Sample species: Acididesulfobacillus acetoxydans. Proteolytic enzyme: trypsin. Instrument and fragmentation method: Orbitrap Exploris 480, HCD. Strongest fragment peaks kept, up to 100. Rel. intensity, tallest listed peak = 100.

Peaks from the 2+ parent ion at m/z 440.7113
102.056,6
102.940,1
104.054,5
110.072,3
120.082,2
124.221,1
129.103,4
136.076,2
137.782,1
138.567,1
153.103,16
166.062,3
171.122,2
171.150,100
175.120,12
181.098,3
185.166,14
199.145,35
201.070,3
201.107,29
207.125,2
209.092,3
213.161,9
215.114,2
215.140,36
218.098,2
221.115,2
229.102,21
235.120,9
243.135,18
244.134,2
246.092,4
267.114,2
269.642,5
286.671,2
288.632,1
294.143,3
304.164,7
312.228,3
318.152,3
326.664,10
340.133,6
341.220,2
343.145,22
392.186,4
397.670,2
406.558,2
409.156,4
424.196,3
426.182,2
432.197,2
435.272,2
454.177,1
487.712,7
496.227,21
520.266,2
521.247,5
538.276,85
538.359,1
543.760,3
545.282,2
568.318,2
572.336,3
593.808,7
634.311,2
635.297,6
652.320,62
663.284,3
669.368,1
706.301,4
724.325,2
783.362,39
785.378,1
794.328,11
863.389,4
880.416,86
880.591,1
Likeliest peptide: PMNPHER, 95%
PTMs: none
Theoretical neutral mass: 879.4021 Da
Share of listed intensity explained: 55%
Bonds covered: 5 of 6
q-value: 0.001
Protein's organism: Acididesulfobacillus acetoxydans
Measured neutral mass: 879.408 Da
Stretches of unproven order: P4-H5
Assigned peaks: imm(E) = 102.056; imm(M) = 104.054; imm(H) = 110.072; y1 = 175.120; a2 = 201.107; internal PH-CO = 207.125; internal MN-CO = 218.098; b2 = 229.102; internal PH = 235.120; internal MN = 246.092; y4 2+ = 269.642; y2 = 304.164; y5-NH3 2+ = 318.152; y5 2+ = 326.664; b3 = 343.145; y6 2+ = 392.186; y3-NH3 = 424.196; precursor-NH3 2+ = 432.197; y4-H2O = 520.266; y4-NH3 = 521.247; y4 = 538.276; y5-H2O = 634.311; y5-NH3 = 635.297; y5 = 652.320; b6 = 706.301; y6 = 783.362; precursor = 880.416